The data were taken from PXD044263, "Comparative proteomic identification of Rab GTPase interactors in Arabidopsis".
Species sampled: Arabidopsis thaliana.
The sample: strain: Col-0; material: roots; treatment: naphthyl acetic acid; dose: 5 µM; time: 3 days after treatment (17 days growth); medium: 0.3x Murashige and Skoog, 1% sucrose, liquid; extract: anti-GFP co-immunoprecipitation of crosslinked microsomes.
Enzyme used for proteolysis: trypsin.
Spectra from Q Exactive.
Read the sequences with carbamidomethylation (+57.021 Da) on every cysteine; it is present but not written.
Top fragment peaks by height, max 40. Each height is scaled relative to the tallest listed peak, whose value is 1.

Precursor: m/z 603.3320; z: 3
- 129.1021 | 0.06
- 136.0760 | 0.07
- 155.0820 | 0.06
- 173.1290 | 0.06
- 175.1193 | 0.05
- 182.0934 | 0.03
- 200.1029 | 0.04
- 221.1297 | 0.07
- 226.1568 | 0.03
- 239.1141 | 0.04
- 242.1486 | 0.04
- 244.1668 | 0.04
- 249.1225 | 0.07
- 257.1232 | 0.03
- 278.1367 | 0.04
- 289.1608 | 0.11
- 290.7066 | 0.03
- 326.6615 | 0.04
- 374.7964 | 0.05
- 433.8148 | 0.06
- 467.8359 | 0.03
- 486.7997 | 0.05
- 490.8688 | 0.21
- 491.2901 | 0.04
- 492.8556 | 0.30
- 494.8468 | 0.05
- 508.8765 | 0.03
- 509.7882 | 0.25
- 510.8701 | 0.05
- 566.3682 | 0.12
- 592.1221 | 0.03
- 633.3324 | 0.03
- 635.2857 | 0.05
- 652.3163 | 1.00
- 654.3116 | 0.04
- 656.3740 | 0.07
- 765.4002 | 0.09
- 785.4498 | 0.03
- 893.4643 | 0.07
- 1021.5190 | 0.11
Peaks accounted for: 175.1193 = y1+ | 289.1608 = y2+ | 278.1367 = y4++ | 652.3163 = y5+ | 326.6615 = y5++ | 765.4002 = y6+ | 893.4643 = y7+ | 1021.5190 = y8+ | 200.1029 = b2+ | 635.2857 = y5-NH3+ | 182.0934 = b2-H2O+ | 656.3740 = b6-H2O+ | 221.1297 = internal-TF-CO | 242.1486 = internal-LQ | 249.1225 = internal-TF | 257.1232 = internal-QQ
Peptide: QALLTFLQQIPHENR - very strong, 99%
PTMs: none
Chemical formula: C81H130N24O23
Theoretical neutral mass: 1806.9741 Da
Error: +0.1 ppm
Share of listed intensity explained: 52%